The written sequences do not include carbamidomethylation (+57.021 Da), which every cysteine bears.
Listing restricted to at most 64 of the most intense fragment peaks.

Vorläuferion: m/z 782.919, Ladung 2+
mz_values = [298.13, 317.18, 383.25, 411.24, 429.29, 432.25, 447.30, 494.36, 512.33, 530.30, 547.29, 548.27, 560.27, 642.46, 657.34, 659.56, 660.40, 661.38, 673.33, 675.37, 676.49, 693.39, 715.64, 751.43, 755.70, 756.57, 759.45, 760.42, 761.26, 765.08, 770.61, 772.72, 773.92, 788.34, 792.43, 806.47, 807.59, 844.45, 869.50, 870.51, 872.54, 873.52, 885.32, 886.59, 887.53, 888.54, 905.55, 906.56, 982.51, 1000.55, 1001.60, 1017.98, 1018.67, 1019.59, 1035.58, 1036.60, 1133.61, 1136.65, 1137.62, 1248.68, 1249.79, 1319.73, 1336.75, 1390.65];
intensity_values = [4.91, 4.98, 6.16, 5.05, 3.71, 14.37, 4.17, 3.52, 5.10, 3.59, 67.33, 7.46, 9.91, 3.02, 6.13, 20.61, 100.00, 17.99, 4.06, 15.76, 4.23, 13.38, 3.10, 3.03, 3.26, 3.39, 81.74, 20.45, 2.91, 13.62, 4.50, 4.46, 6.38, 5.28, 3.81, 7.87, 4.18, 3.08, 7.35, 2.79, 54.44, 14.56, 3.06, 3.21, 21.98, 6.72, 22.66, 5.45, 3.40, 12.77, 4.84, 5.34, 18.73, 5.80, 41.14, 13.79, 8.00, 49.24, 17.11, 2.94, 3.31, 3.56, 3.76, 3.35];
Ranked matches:
* LDSITYLVLDDAAR [99%]
Modifications: none; Molecular formula: C69H113N17O24; Explained intensity: 84%; Precursor neutral mass: 1563.823 Da; Residues whose order the peaks leave open: L1-D2
Fragment matches:
- 298.13: b3-H2O
- 317.18: y3
- 411.24: b4-H2O
- 429.29: b4
- 432.25: y4
- 512.33: b5-H2O
- 547.29: y5
- 548.27: y5 M+1
- 642.46: y6-H2O
- 660.40: y6
- 661.38: y6 M+1
- 675.37: b6-H2O
- 676.49: b6-H2O M+1
- 693.39: b6
- 759.45: y7
- 760.42: y7 M+1
- 773.92: p-H2O++
- 806.47: b7
- 807.59: b7 M+1
- 872.54: y8
- 873.52: y8 M+1
- 887.53: b8-H2O
- 888.54: b8-H2O M+1
- 905.55: b8
- 906.56: b8 M+1
- 1000.55: b9-H2O
- 1001.60: b9-H2O M+1
- 1018.67: b9
- 1019.59: b9 M+1
- 1035.58: y9
- 1036.60: y9 M+1
- 1133.61: b10
- 1136.65: y10
- 1137.62: y10 M+1
- 1248.68: b11
- 1249.79: y11
- 1336.75: y12
- 1390.65: b13

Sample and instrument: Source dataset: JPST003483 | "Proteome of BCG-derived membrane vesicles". The sample was sourced from Mycobacterium tuberculosis variant bovis BCG. Experimental condition: strain: BCG; material: membrane vesicles; extract: SDS-PAGE in-gel tryptic digest. Proteins were cut into peptides with trypsin. What were the spectra measured on? LTQ Orbitrap Velos Pro. Fragment tolerance: 0.5 m/z.